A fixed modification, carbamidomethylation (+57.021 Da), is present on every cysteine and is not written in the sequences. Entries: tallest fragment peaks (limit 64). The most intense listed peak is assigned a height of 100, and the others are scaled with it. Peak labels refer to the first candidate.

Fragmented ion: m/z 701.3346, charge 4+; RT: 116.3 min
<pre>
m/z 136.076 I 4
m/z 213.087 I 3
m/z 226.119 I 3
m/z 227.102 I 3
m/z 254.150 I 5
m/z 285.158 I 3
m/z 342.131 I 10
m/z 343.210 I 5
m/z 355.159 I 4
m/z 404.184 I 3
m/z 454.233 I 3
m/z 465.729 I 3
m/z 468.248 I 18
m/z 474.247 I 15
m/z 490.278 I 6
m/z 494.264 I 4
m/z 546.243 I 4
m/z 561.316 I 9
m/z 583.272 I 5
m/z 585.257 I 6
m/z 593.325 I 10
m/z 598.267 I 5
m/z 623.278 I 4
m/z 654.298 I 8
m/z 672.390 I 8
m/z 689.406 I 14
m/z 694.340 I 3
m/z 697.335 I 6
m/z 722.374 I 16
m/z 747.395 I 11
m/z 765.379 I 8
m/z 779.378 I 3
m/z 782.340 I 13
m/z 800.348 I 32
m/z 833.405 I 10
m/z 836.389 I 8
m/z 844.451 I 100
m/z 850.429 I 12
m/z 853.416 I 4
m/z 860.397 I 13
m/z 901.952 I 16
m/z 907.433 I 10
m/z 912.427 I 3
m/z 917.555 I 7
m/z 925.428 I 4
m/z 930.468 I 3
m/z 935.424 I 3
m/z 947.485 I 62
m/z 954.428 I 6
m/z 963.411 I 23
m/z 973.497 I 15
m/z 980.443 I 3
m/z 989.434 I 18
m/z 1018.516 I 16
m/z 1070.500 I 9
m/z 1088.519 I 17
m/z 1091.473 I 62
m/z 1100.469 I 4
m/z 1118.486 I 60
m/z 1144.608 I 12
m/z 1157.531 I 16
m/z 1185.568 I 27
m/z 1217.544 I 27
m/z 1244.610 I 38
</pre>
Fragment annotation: 1091.473: b8 | 947.485: y8 | 1244.610: y11 | 800.348: b6 | 963.411: b7 | 468.248: int(PGVVD) | 1018.516: y9 | 722.374: y6 | 474.247: y8^2 | 782.340: b6-H2O | 850.429: y7 | 342.131: int(DPE) | 833.405: y7-NH3 | 593.325: y5 | 585.257: b4 | 583.272: int(PQEVE) | 254.150: int(PGV) | 546.243: b8^2 | 355.159: int(PQE) | 494.264: y4 | 623.278: b10^2 | 136.076: imm. Y | 454.233: int(PQEV) | 930.468: y8-NH3 | 465.729: y8-NH3^2 | 404.184: b3-H2O
Peptide call: HHFYSQYQPGVVDPEAPQEVEAFK (very strong, 99%)
PTMs: none | Elemental formula: C129H180N32O39 | Mass error: +0.3 ppm | Share of listed intensity explained: 45% | Bonds covered: 12 of 23 | Measured neutral mass: 2801.309 Da | Order taken from the database: H1-Y4, S5-Q6, P9-G10, V11-D13, P14-E15, E21-K24
Looks chimeric with: DTPDEPWAFPAR (2+, m/z 701.33): 343.210: y3 | 490.278: y4 | 561.316: y5 | 747.395: y6 | 844.451: y7 | 1088.519: y9 | 1185.568: y10

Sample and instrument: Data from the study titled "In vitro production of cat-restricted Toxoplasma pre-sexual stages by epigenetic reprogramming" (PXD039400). The study covers Homo sapiens and Toxoplasma gondii RH. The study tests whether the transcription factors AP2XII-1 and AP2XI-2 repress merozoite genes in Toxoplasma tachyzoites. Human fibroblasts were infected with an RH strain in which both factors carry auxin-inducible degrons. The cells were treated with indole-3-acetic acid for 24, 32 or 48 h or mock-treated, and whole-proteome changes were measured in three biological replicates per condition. Sample conditions: strain: RH AP2XII-1 mAID / AP2XI-2 mAID; material: infected human foreskin fibroblast cells; genotype: AP2XII-1 and AP2XI-2 conditional double knockdown (auxin-inducible degron); treatment: indole-3-acetic acid (AP2 depletion); time: 48 h; medium: DMEM with 10% fetal bovine serum. Proteins were proteolysed with trypsin. Spectra were acquired on Q Exactive HF.